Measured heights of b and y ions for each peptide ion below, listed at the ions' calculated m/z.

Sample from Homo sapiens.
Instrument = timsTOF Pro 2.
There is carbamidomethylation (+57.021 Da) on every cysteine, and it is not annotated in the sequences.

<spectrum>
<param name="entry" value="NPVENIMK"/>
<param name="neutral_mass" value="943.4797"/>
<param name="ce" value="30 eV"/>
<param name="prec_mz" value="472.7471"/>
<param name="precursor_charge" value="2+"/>
<masses>278.153 391.237 440.214 505.280 554.257 634.323 733.391 830.444</masses>
<heights>61 52 67 100 74 29 69 50</heights>
<annotation>"y2" "y3" "b4" "y4" "b5" "y5" "y6" "y7"</annotation>
</spectrum>

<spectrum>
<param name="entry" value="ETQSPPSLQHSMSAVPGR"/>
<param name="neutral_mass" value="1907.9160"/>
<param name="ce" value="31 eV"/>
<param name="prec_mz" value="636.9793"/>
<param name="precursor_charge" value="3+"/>
<masses>329.193 359.156 428.262 446.188 471.235 543.241 553.267 586.331 591.806 635.322 683.848 717.371 732.375 775.891 804.403 839.920 941.462 1069.521</masses>
<heights>33 49 66 53 83 35 51 45 30 68 70 40 100 39 61 62 24 30</heights>
<annotation>"y3" "b3" "y4" "b4" "y9(2+)" "b5" "b10(2+)" "y6" "y11(2+)" "y12(2+)" "y13(2+)" "y7" "y14(2+)" "y15(2+)" "y8" "y16(2+)" "y9" "y10"</annotation>
</spectrum>

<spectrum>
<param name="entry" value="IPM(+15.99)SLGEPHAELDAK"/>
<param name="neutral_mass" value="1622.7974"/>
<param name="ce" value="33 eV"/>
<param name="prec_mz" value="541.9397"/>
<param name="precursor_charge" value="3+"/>
<masses>218.150 333.177 358.180 440.730 445.212 446.261 525.258 533.762 575.304 590.304 633.820 646.321 646.341 744.360 755.864 783.400 841.412 880.452 978.471 1049.508 1066.516</masses>
<heights>46 100 45 65 63 62 41 47 41 58 73 39 76 35 32 57 32 30 29 26 22</heights>
<annotation>"y2" "y3" "b3" "y8(2+)" "b4" "y4" "b10(2+)" "y10(2+)" "y5" "y11(2+)" "y12(2+)" "b12(2+)" "y6" "b7" "y14(2+)" "y7" "b8" "y8" "b9" "b10" "y10"</annotation>
</spectrum>

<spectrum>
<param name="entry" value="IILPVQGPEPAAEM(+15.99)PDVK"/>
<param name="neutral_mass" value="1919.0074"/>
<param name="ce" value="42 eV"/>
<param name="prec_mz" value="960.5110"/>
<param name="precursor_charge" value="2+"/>
<masses>227.175 458.261 605.296 664.439 721.461 734.339 805.376 973.466 1256.583</masses>
<heights>100 58 45 55 47 54 39 57 45</heights>
<annotation>"b2" "y4" "y5" "b6" "b7" "y6" "y7" "y9" "y12"</annotation>
</spectrum>

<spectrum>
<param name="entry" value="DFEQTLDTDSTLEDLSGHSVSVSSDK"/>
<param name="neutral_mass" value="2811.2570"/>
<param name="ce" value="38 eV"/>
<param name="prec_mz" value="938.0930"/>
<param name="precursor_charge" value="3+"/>
<masses>263.103 392.145 520.204 535.272 621.251 622.304 734.336 780.381 931.934 982.458 1039.972 1089.517 1096.514 1147.037 1202.601 1211.067 1275.588</masses>
<heights>60 91 64 67 71 87 56 57 72 93 100 27 54 90 16 97 57</heights>
<annotation>"b2" "b3" "b4" "y5" "b5" "y6" "b6" "y15(2+)" "y18(2+)" "y19(2+)" "y20(2+)" "y11" "y21(2+)" "y22(2+)" "y12" "y23(2+)" "y24(2+)"</annotation>
</spectrum>